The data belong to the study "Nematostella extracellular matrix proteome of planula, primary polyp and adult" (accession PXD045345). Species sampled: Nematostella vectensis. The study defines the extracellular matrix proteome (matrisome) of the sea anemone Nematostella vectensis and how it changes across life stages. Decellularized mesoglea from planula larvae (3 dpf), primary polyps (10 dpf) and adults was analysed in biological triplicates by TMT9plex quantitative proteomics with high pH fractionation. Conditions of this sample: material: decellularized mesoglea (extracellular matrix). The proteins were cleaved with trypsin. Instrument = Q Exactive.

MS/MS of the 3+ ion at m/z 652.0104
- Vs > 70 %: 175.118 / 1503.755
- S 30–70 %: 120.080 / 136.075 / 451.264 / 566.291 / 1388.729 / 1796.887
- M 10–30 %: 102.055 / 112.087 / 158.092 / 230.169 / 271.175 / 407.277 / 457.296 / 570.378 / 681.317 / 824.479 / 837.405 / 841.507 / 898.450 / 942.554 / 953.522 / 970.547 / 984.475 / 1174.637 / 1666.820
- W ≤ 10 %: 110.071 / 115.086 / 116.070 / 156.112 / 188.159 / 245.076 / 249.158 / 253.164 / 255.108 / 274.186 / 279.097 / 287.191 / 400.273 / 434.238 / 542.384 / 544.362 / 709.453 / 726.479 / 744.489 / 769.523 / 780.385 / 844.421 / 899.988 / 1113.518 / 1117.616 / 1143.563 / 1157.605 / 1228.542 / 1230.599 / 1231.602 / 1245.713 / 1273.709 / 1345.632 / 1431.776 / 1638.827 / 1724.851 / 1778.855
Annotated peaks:
175.118 y1
451.264 y3
566.291 y4
681.317 y5
780.385 y6
837.405 y7
984.475 y8
1113.518 y9
1228.542 y10
287.191 b1
400.273 b2
457.296 b3
570.378 b4
726.479 b5
841.507 b6
970.547 b7
1117.616 b8
1174.637 b9
1273.709 b10
1388.729 b11
1503.755 b12
1666.820 b13
158.092 y1-NH3
271.175 y2-NH3
434.238 y3-NH3
709.453 b5-NH3
824.479 b6-NH3
953.522 b7-NH3
1157.605 b9-NH3
542.384 a4
942.554 a7
1245.713 a10
1638.827 a13
245.076 int DE
279.097 int DY
102.055 E immonium
112.087 R-NH3 immonium
120.080 F immonium
136.075 Y immonium
230.169 whole tag
Plausible peptides:
1. (+229.16)-GLGIRDEFGVDDYIR, 0.99
Modifications: a TMT 6/10/11-plex tag on the N-terminus
Chemical formula: C84[13C]4H137N22[15N]O27
Monoisotopic mass: 1953.0159 Da
Share of listed intensity explained: 78%
Bonds covered: 14 of 14
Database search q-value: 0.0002
Taxon: Nematostella vectensis
Neutral mass: 1953.009 Da
Order not fixed by the main ion series: none